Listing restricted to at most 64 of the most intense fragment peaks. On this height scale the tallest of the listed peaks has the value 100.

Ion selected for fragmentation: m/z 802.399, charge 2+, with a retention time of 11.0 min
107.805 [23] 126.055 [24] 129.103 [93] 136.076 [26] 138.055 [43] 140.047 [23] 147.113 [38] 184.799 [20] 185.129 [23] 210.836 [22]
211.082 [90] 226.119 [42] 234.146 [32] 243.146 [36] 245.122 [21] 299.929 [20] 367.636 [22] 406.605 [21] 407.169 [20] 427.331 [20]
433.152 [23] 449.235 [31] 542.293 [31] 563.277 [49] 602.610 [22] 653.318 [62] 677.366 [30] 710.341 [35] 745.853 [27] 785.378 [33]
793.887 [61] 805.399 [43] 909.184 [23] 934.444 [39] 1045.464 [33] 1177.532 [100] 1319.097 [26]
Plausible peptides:
1. LANKDQEELNTNSK - confident
Calculated monoisotopic mass: 1602.7849 Da | Bond coverage: 11 of 13 | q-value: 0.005 | Order taken from the database: E8-L9, T11-N12
Fragment annotation:
y1: 147.113
y2: 234.146
y4: 449.235
y5: 563.277
y7: 805.399
y8: 934.444
y10: 1177.532
y11++: 653.318
y12++: 710.341
y13++: 745.853
b2: 185.129
b5: 542.293
y1-H2O: 129.103
y9-NH3: 1045.464
parent-NH3++: 793.887
internal-NK: 243.146

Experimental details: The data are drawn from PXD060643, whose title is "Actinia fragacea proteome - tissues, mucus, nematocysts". Sample species: Actinia fragacea. Recorded for this sample: extract: SDT buffer protein extract, trypsin digest. Peptides were generated by digestion with trypsin. Instrument and fragmentation method: Q Exactive HF, HCD.